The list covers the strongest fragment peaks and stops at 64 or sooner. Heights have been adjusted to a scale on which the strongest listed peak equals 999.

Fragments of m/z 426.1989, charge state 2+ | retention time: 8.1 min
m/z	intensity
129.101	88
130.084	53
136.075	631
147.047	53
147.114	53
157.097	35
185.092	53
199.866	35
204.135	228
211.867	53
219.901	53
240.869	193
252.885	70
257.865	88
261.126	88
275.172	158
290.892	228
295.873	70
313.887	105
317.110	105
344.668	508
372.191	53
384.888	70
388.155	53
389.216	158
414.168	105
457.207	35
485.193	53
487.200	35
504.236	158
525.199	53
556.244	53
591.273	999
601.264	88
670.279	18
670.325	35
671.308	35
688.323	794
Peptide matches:
1. YPSDNAGK (0.99)
Calculated monoisotopic mass: 850.3821 Da | Backbone bonds with an ion: 7 of 7 | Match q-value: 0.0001
Explained peaks: [(129.101, "y1-H2O"), (130.084, "y1-NH3"), (136.075, "immonium Y"), (147.114, "y1"), (157.097, "internal PS-CO"), (185.092, "internal PS"), (204.135, "y2"), (261.126, "b2"), (275.172, "y3"), (317.110, "internal SDN"), (344.668, "y7^2"), (372.191, "y4-NH3"), (389.216, "y4"), (504.236, "y5"), (591.273, "y6"), (670.325, "y7-H2O"), (671.308, "y7-NH3"), (688.323, "y7")]

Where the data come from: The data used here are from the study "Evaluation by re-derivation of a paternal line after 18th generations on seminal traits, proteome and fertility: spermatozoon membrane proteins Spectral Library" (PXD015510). Sample organism: Oryctolagus cuniculus cuniculus. Sample conditions: strain: paternal line R; material: spermatozoa. Digestion enzyme: trypsin. The instrument in this experiment was TripleTOF 5600.